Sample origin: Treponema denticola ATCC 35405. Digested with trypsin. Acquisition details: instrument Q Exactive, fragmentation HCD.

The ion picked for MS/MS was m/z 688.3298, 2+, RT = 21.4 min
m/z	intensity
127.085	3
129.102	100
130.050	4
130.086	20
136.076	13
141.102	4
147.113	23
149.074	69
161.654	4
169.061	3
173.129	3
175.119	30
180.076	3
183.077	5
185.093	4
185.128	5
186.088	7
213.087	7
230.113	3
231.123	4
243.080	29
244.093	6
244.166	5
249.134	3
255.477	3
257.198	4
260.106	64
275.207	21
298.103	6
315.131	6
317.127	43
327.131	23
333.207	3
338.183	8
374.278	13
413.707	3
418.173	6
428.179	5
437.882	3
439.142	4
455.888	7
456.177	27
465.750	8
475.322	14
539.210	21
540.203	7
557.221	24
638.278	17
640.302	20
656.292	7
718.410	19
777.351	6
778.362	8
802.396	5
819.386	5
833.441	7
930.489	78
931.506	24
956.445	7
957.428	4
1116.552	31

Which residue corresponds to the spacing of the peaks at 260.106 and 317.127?
Difference 57.021, in line with glycine (G) (residue mass 57.021).

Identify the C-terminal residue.
Lysine, symbol K.

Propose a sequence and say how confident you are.
MQGEPDNETVKK
Reliability: 99%
Other contenders: -

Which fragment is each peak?
129.102 is y1-H2O, 930.489 is y8, 260.106 is b2, 317.127 is b3, 1116.552 is y10, 243.080 is b2-NH3, 557.221 is int. PDNET, 327.131 is int. PDN, 147.113 is y1, 275.207 is y2, 130.086 is y1-NH3, 718.410 is y6, 475.322 is y4, 374.278 is y3, 465.750 is y8 2+, 213.087 is int. PD, 656.292 is int. PDNETV, 833.441 is y7, 186.088 is int. QG, 315.131 is int. QGE, 244.093 is int. NE, 185.093 is int. PD-CO, 257.198 is y2-H2O

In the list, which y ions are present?
y1, y2, y3, y4, y6, y7, y8 and y10.

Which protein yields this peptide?
Conserved domain protein (TDE_2541, Q73JZ8), residues 276 to 287.

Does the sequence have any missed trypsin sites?
1; cleavage was missed after K11.